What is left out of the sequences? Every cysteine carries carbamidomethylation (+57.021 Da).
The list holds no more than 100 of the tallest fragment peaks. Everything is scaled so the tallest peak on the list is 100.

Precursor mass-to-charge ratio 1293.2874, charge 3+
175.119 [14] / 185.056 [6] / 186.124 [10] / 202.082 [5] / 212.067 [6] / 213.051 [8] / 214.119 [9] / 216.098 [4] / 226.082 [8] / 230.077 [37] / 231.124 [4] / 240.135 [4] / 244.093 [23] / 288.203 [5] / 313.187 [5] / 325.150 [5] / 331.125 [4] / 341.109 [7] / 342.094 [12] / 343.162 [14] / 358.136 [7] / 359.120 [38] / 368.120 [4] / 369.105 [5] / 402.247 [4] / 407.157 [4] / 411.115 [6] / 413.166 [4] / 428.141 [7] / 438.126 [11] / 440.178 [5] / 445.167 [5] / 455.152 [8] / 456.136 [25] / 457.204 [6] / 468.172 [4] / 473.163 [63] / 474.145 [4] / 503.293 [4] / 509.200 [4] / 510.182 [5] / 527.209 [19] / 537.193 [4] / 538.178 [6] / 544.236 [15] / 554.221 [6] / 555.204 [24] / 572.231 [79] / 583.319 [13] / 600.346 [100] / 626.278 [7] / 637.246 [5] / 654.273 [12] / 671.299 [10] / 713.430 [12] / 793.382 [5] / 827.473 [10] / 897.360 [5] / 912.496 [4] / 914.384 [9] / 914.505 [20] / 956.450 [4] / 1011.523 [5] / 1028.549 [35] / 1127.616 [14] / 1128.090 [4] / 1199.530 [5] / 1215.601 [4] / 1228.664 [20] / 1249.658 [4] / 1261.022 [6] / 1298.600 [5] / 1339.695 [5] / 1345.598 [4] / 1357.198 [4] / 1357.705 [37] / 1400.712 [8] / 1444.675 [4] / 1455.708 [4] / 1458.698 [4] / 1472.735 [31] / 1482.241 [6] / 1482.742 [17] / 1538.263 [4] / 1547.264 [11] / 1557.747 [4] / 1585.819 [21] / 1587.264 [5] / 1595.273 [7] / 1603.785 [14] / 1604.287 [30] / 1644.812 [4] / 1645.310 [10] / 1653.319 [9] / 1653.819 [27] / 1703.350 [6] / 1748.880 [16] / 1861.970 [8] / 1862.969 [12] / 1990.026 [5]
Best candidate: DNENVVNEYSSELEKHQLYIDETVNSNIPTNLR isolated at M+1
Match probability: 0.85
Alternatives: something else [0.15]
Formula: C165H258N46O62; Intensity explained: 84%; Backbone bonds with an ion: 26 of 32; Species: Homo sapiens; Measured neutral mass: 3876.840 Da (M+1 peak); Order not shown by the fragments: D1-N2, N7-E8, S11-E14, K15-H16
Peak annotations:
  175.119 y1
  288.203 y2
  402.247 y3
  503.293 y4
  600.346 y5
  713.430 y6
  827.473 y7
  914.505 y8
  1028.549 y9
  1127.616 y10
  1228.664 y11
  1357.705 y12
  1472.735 y13
  1585.819 y14
  1748.880 y15
  1861.970 y16
  1990.026 y17
  1128.090 y19²⁺
  1357.198 y23²⁺
  1400.712 y24²⁺
  1482.241 y25²⁺
  1603.785 y27²⁺
  1653.319 y28²⁺
  230.077 b2
  359.120 b3
  473.163 b4
  572.231 b5
  671.299 b6
  914.384 b8
  583.319 y5-NH3
  1011.523 y9-NH3
  1339.695 y12-H2O
  1455.708 y13-NH3
  1595.273 y27-NH3²⁺
  1644.812 y28-NH3²⁺
  212.067 b2-H2O
  213.051 b2-NH3
  341.109 b3-H2O
  342.094 b3-NH3
  455.152 b4-H2O
  456.136 b4-NH3
  554.221 b5-H2O
  555.204 b5-NH3
  654.273 b6-NH3
  897.360 b8-NH3
  202.082 a2
  331.125 a3
  445.167 a4
  544.236 a5
  186.124 int. NV-CO
  214.119 int. NV
  216.098 int. TN
  226.082 int. NE-H2O
  244.093 int. NE
  313.187 int. NVV
  325.150 int. ENV-H2O
  343.162 int. ENV
  358.136 int. NEN
  407.157 int. NEY
  457.204 int. NENV
  1482.742 y25²⁺ 13C
  1604.287 y27²⁺ 13C
  1645.310 y28-NH3²⁺ 13C
  1653.819 y28²⁺ 13C
  1862.969 y16 13C

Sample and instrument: Organism of origin: Homo sapiens. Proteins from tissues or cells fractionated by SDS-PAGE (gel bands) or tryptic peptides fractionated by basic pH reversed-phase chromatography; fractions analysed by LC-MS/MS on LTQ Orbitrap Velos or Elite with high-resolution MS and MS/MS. Conditions of this sample: clinical group: histologically normal; time: fetal; material: liver; extract: basic reversed-phase peptide fractionation; method: basic reversed-phase fractionation, LTQ Orbitrap Elite; fraction: 07. The digesting enzyme was trypsin. The fragmentation method was HCD.